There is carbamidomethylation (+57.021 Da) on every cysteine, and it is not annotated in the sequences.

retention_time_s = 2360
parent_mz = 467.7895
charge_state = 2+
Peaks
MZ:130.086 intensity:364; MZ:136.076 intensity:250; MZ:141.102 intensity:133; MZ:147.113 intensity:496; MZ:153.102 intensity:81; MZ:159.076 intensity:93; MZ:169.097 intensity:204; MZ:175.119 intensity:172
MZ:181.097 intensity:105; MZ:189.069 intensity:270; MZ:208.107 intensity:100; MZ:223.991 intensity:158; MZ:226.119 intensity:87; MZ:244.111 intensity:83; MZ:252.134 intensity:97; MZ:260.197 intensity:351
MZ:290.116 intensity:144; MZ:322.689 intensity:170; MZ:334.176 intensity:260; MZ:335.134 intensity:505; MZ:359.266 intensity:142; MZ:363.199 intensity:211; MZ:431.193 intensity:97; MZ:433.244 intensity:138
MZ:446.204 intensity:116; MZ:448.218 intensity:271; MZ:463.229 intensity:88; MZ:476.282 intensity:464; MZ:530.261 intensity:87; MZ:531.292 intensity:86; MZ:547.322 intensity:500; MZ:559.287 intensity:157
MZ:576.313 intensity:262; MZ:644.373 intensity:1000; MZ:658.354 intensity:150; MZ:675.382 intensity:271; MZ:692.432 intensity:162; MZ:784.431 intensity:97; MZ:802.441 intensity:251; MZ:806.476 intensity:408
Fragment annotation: 130.086 y1-NH3 | 136.076 imm Y | 147.113 y1 | 226.119 b2-NH3 | 260.197 y2 | 334.176 int GYI | 335.134 int NGY | 359.266 y3 | 433.244 int GYIV | 446.204 b4-NH3 | 448.218 int NGYI | 463.229 b4 | 559.287 b5-NH3 | 576.313 b5 | 658.354 b6-NH3 | 675.382 b6 | 692.432 y6 | 806.476 y7
Possible identities:
- KNGYIVIK: 0.99
Mods: none | Formula: C44H75N11O11 | Monoisotopic mass: 933.5648 Da | Matched intensity: 49% | Bonds covered: 6 of 7 | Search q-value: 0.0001 | Order not shown by the fragments: G3-Y4
Likely co-fragmented peptide: MGTPALTSR (2+, m/z 467.24): 175.119 y1 | 189.069 b2 | 290.116 b3 | 363.199 y3 | 476.282 y4 | 547.322 y5 | 644.373 y6 | 802.441 y8

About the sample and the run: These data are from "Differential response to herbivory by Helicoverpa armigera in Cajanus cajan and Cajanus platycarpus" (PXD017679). Sampled organism(s): Cajanus cajan. Conditions of this sample: material: leaf. The proteins were cleaved with trypsin. Acquisition was done on Q Exactive HF.